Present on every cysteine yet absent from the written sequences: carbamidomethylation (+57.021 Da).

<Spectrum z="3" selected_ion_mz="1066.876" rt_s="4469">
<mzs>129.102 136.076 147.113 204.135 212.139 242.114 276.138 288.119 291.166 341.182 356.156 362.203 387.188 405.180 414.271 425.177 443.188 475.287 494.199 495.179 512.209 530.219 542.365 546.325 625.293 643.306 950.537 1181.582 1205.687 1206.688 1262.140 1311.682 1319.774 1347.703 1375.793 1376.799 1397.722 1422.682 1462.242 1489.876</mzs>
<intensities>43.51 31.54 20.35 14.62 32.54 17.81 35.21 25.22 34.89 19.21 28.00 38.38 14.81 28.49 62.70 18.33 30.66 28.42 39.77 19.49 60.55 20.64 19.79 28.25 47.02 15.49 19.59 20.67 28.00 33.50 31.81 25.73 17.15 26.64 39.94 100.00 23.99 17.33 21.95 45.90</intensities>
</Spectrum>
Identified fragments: 129.102 y1-H2O, 136.076 Imm-Y, 147.113 y1, 204.135 y2, 212.139 b2-CH4SO, 276.138 b2, 291.166 y3, 341.182 b3-CH4SO, 362.203 y4, 405.180 b3, 475.287 y5, 546.325 y6, 950.537 y9, 1181.582 b21 2+, 1262.140 y23 2+, 1311.682 y24 2+, 1397.722 y26 2+, 1422.682 y13, 1462.242 y27 2+
Candidates, best first:
- M[Oxidation]KETAVFINISRGDVVNQDDLYQALASGK, probability 0.90
Modified residues: oxidation on M1
Elemental formula: C138H224N38O47S
Calculated monoisotopic mass: 3197.6027 Da
Bond coverage: 13 of 28
From protein: Glyoxylate reductase/hydroxypyruvate reductase (GRHPR, Q9UBQ7)
Organism: Homo sapiens
Precursor neutral mass: 3197.606 Da
Order not shown by the fragments: M1-K2, T4-A5, F7-V16, N17-D20, Y22-Q23

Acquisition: Species sampled: Homo sapiens. Conditions of this sample: clinical group: histologically normal; time: fetal; material: gut; extract: basic reversed-phase peptide fractionation; method: basic reversed-phase fractionation, LTQ Orbitrap Elite; fraction: 13. enzyme=trypsin. The method of fragmentation was HCD.